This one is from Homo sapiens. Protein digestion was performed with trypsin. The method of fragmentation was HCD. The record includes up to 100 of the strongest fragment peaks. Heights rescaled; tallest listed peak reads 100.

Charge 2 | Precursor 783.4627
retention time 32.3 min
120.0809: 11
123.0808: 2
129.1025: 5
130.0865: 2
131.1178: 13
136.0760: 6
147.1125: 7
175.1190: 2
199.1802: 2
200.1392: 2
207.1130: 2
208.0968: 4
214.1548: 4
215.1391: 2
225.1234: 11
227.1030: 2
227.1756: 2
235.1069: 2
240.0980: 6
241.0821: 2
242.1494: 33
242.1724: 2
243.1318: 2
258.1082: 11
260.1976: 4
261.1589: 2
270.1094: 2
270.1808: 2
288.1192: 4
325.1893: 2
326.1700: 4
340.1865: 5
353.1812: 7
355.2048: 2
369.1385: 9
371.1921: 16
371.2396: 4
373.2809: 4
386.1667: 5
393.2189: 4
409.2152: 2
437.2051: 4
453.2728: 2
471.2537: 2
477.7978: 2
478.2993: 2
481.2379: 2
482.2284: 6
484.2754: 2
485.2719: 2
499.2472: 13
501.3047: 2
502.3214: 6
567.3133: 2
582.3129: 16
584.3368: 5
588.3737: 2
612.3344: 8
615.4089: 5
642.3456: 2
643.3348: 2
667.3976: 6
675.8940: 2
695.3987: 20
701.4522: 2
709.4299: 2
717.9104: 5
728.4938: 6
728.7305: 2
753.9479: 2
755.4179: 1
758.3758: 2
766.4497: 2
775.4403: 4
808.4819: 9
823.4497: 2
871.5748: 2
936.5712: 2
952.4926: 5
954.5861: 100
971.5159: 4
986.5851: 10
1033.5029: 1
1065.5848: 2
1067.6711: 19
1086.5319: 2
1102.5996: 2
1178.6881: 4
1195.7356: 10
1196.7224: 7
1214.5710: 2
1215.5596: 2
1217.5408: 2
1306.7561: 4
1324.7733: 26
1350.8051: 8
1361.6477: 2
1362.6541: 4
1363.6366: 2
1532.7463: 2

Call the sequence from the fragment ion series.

The precursor has m/z 783.4627 and charge 2+, which gives a neutral mass of 1564.911 Da.

y series, reading in from the C-terminus, initial value water plus a proton (19.018):
y1 147.1125: +128.0947 = K
y2 260.1976: +113.0851 = L/I
y3 373.2809: +113.0833 = L/I
y4 502.3214: +129.0405 = E
y5 615.4089: +113.0875 = L/I
y6 728.4938: +113.0849 = L/I
y8 954.5861: +226.0923 = a gap that fits E + P (order open)
y9 1067.6711: +113.0850 = L/I
y10 1195.7356: +128.0645 = Q
y11 1324.7733: +129.0377 = E
End of the y ladder to MH+: 241.14 = a gap that fits L/I + Q (order open)

b-ion series, N-terminus onward, starting at 1.007 (a proton):
b2 242.1494: +241.1421 = a gap that fits L/I + Q (order open)
b3 371.1921: +129.0427 = E
b4 499.2472: +128.0551 = Q
b5 612.3344: +113.0872 = L/I

From these steps alone: <241.1421>EQL<226.0923>LLELLK. Leu and Ile weigh the same, so both are written L.

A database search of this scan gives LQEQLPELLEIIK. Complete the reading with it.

241.1421 = LQ (calculated 241.143)
226.0923 = PE (calculated 226.095)
Peptide mass: 1564.908 Da (calculated).

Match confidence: 99%
Fragment matches: 129.1025 (y1-H2O), 130.0865 (y1-NH3), 147.1125 (y1), 199.1802 (internal-LL-CO), 214.1548 (a2), 215.1391 (internal-EL-CO), 225.1234 (b2-NH3), 227.1030 (internal-PE), 227.1756 (internal-LL), 240.0980 (internal-QE-H2O), 242.1494 (b2), 243.1318 (internal-EL), 258.1082 (internal-QE), 260.1976 (y2), 340.1865 (internal-LPE), 353.1812 (b3-H2O), 371.1921 (b3), 373.2809 (y3), 386.1667 (internal-QEQ), 453.2728 (internal-LPEL), 471.2537 (a4), 477.7978 (y8²⁺), 478.2993 (y8²⁺ iso1), 481.2379 (b4-H2O), 482.2284 (b4-NH3), 499.2472 (b4), 502.3214 (y4), 582.3129 (internal-PELLE), 584.3368 (a5), 612.3344 (b5), 615.4089 (y5), 695.3987 (internal-PELLEI), 717.9104 (y12-H2O²⁺), 728.4938 (y6), 936.5712 (y8-H2O), 954.5861 (y8), 1067.6711 (y9), 1195.7356 (y10), 1306.7561 (y11-H2O), 1324.7733 (y11)